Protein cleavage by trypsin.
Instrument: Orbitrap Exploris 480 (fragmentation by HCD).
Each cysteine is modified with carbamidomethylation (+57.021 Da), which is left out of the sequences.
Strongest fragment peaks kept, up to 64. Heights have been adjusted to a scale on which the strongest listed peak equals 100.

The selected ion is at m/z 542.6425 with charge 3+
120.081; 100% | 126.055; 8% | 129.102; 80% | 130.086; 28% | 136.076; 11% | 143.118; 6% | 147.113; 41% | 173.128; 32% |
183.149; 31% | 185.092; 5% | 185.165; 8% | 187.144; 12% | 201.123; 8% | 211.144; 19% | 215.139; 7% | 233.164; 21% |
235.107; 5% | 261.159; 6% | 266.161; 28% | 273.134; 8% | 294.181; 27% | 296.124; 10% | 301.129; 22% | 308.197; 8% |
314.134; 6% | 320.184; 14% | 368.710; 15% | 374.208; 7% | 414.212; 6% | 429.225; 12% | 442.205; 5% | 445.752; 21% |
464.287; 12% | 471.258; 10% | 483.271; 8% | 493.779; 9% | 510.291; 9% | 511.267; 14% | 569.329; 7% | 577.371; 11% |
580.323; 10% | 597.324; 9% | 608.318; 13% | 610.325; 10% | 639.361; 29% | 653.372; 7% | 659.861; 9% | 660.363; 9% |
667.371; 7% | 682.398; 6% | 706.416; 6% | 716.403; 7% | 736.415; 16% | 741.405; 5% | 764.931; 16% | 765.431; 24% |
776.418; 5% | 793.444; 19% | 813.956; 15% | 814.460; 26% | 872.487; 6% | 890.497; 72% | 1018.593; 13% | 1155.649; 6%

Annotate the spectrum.
147.113 (y1 +K), 294.181 (y2 +F), 464.287 (y4 +GL), 577.371 (y5 +L), 706.416 (y6 +E), 793.444 (y7 +S), 890.497 (y8 +P), 445.752 (y8^2), 1018.593 (y9 +K), 1155.649 (y10 +H), 659.861 (y11^2 +Y), 716.403 (y12^2 +I), 764.931 (y13^2 +P), 510.291 (y13^3), 308.197 (b3 +PPI), 471.258 (b4 +Y), 608.318 (b5 +H), 736.415 (b6 +K), 368.710 (b6^2), 610.325 (b11^2), 129.102 (y1-H2O), 130.086 (y1-NH3), 776.418 (y7-NH3), 872.487 (y8-H2O), 569.329 (y10-H2O^2), 580.323 (a5), 183.149 (internal-PI-CO), 185.092 (internal-PS), 211.144 (internal-PI), 233.164 (internal-LF-CO), 261.159 (internal-LF), 266.161 (internal-HK), 273.134 (internal-YH-CO), 296.124 (internal-PSE-H2O), 301.129 (internal-YH), 314.134 (internal-PSE), 374.208 (internal-PIY), 414.212 (internal-IYH), 429.225 (internal-YHK), 511.267 (internal-PIYH), 597.324 (internal-PSELGL), 639.361 (internal-PIYHK), 120.081 (imm. F), 136.076 (imm. Y), 660.363 (y11^2 iso1), 765.431 (y13^2 iso1)

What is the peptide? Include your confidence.
PPIYHKPSELGLFK
Confidence in the match: 0.99